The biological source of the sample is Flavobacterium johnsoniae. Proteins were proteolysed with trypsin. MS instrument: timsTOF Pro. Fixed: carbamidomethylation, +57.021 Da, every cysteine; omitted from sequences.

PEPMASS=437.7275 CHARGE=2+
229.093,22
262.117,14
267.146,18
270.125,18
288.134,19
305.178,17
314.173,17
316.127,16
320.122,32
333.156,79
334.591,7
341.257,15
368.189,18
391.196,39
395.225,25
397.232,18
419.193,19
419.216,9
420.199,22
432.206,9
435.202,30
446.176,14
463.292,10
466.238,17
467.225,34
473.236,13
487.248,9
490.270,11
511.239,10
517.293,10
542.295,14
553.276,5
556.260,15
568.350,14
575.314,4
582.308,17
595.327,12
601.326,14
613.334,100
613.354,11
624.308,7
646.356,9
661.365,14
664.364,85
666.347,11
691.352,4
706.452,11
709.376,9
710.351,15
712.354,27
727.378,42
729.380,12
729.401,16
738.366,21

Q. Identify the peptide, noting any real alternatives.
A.
1. FNAFFTK 0.95

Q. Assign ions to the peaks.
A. y(5) (613.33), b(3) (333.16), y(6) (727.38), AFFT internal (467.23), y(3) (395.23), b(3)-NH3 (316.13), y(6)-NH3 (710.35), b(2) (262.12), y(4) (542.30), y(5)-H2O (595.33), y(6)-H2O (709.38)